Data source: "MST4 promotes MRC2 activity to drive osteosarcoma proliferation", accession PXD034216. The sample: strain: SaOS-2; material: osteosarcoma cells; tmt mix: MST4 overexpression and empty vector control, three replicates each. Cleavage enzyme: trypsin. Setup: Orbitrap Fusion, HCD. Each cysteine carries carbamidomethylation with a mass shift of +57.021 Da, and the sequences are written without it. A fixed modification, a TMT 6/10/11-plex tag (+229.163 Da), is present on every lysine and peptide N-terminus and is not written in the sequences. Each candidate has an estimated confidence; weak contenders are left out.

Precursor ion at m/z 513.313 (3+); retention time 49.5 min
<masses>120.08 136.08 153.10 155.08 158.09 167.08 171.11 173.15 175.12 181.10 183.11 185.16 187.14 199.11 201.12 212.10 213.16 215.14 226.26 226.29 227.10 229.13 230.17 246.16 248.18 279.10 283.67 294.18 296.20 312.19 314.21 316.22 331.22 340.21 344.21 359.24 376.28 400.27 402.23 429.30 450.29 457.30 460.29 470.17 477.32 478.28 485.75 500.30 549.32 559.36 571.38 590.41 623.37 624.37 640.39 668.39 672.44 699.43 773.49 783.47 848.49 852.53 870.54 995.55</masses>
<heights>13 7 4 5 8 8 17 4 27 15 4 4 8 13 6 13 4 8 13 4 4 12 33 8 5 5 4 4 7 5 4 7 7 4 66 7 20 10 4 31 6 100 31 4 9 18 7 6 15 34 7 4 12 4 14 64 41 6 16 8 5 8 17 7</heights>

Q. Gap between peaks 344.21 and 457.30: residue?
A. They sit 113.09 apart, and that matches leucine or isoleucine (L/I) (residue mass 113.08).

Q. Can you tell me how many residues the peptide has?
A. It contains 12 residues.

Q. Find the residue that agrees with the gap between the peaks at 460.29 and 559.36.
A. Taking the difference yields 99.07, in agreement with valine (V), residue mass 99.07.

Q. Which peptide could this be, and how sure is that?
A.
* NLPNPTLVTIAR	confident

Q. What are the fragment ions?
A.
457.30 b2
344.21 b1
668.39 b4
672.44 y6
559.36 y5
230.17 cleaved tag
429.30 a2
460.29 y4
175.12 y1
870.54 y8
171.11 internal PT-CO
773.49 y7
181.10 internal PT-H2O
640.39 a4
212.10 internal PN
199.11 internal PT
229.13 y2-NH3
246.16 y2
215.14 internal TL
187.14 internal TL-CO
158.09 y1-NH3
852.53 y8-H2O
316.22 a1
296.20 internal TLV-H2O
359.24 y3
201.12 internal VT
312.19 internal PTL
314.21 internal TLV
185.16 internal LV-CO
294.18 internal PTL-H2O
213.16 internal LV
183.11 internal VT-H2O

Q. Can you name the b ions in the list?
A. b1, b2 and b4.

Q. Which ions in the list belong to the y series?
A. y1, y2, y3, y4, y5, y6, y7 and y8.